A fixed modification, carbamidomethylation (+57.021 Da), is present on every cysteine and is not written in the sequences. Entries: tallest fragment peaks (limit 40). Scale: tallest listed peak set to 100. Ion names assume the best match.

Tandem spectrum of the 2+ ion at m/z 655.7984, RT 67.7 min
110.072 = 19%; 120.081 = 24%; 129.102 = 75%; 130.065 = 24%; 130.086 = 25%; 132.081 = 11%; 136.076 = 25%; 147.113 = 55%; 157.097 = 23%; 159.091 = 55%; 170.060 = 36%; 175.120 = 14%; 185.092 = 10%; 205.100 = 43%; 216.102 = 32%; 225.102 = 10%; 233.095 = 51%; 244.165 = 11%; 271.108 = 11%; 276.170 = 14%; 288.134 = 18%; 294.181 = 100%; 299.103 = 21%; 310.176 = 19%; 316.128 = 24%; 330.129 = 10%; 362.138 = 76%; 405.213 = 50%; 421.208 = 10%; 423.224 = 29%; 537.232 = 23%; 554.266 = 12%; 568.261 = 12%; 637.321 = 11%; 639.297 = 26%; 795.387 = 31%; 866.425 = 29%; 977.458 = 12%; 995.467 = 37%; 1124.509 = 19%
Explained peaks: 147.11 = y1 +K, 310.18 = y2 +Y, 568.26 = y4 +EE, 639.30 = y5 +A, 795.39 = y7 +GV, 866.43 = y8 +A, 995.47 = y9 +E, 1124.51 = y10 +E, 316.13 = b2 +WE, 129.10 = y1-H2O, 130.09 = y1-NH3, 421.21 = y3-H2O, 977.46 = y9-H2O, 288.13 = a2, 330.13 = int(EEA), 136.08 = imm. Y, 159.09 = imm. W
Peptide matches:
1. WEEAGVAEEYK [near certain]
Monoisotopic mass: 1309.5826 Da
Mass error: -0.3 ppm
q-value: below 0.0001
Order taken from the database: G5-V6

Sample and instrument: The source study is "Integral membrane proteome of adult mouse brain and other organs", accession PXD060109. Origin (species): Mus musculus. Experimental condition: genotype: wild type; material: intestine; extract: integral membrane fraction (carbonate-extracted); time: adult. Protease: trypsin.